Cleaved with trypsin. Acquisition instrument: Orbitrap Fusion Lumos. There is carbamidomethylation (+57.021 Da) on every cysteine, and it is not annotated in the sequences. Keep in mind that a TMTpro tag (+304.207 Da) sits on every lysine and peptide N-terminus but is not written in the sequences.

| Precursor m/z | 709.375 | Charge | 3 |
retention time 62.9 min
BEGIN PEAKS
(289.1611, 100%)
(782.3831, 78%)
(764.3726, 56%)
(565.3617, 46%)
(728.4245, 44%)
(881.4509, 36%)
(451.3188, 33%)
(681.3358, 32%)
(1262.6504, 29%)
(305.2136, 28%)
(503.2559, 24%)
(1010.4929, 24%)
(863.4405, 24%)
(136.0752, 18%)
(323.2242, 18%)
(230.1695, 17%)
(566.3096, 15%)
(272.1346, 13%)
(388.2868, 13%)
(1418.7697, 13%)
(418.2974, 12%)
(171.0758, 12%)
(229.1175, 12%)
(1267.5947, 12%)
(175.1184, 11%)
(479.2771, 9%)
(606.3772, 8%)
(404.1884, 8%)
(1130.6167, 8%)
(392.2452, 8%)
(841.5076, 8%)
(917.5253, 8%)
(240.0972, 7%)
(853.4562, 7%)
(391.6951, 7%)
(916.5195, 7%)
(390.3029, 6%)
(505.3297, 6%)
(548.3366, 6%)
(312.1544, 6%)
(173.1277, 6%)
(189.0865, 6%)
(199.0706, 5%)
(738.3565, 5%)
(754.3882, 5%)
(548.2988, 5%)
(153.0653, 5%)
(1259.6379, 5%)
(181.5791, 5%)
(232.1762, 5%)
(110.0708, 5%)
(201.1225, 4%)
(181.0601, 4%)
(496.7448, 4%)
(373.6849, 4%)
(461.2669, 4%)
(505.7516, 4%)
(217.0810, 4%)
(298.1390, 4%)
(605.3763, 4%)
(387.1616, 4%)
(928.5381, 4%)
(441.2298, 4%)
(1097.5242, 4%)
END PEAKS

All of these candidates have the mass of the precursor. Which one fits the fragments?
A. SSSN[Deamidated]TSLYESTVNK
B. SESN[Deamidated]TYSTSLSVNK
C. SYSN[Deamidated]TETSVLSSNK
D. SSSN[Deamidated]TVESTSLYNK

Candidate D: SSSN[Deamidated]TVESTSLYNK. A count of matched b and y ions gives 7 for A, 3 for B, 3 for C and 13 for D.

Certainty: confident
Peak labels: y1 (451.3188), y2 (565.3617), y3 (728.4245), y4 (841.5076), y5 (928.5381), b1 (392.2452), b2 (479.2771), b3 (566.3096), b4 (681.3358), b5 (782.3831), b6 (881.4509), b7 (1010.4929), b8 (1097.5242), y2-NH3 (548.3366), b2-H2O (461.2669), b3-H2O (548.2988), b5-H2O (764.3726), b6-H2O (863.4405), b10-H2O (1267.5947), a5 (754.3882), a6 (853.4562), ST-H2O internal (171.0758), TV-CO internal (173.1277), ST internal (189.0865), N[Deamidated]T-H2O internal (199.0706), TV internal (201.1225), N[Deamidated]T internal (217.0810), VE internal (229.1175), imm. Y (136.0752), tag ion (305.2136)